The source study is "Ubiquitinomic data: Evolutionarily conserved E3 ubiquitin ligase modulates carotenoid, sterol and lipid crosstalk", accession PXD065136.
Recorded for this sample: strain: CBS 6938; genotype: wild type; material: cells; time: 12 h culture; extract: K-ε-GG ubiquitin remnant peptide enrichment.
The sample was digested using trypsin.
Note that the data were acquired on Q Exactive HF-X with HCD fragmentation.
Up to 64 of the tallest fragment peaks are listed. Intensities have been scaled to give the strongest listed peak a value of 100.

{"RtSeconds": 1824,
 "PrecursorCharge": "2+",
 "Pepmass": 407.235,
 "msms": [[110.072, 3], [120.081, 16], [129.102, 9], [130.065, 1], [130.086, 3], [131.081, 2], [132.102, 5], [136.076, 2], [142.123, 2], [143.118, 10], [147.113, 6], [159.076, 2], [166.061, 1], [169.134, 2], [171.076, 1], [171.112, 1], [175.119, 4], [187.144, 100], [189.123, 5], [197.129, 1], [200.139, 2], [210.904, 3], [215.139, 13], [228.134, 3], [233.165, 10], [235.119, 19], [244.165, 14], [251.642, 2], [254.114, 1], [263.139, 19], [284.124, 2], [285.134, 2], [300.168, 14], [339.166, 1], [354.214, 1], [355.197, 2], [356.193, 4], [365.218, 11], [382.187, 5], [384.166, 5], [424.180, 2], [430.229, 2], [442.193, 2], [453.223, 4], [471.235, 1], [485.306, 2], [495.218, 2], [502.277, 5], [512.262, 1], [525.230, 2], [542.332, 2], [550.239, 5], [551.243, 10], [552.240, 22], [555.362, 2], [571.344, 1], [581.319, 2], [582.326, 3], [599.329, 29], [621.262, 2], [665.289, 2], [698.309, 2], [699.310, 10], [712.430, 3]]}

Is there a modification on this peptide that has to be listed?
None to report.

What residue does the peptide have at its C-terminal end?
Residue: lysine (K).

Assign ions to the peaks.
Imm-H 110.072
Imm-F 120.081
y1-H2O 129.102
y1-NH3 130.086
y1 147.113
a2 187.144
b2-H2O 197.129
y2-H2O 200.139
b2 215.139
int. PH 235.119
y4(2+) 251.642
int. HF 285.134
y5(2+) 300.168
y3 365.218
int. PHF 382.187
int. PHFA 453.223
y4 502.277
y5 599.329

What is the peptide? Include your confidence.
TLPHFAK (probable, 90%)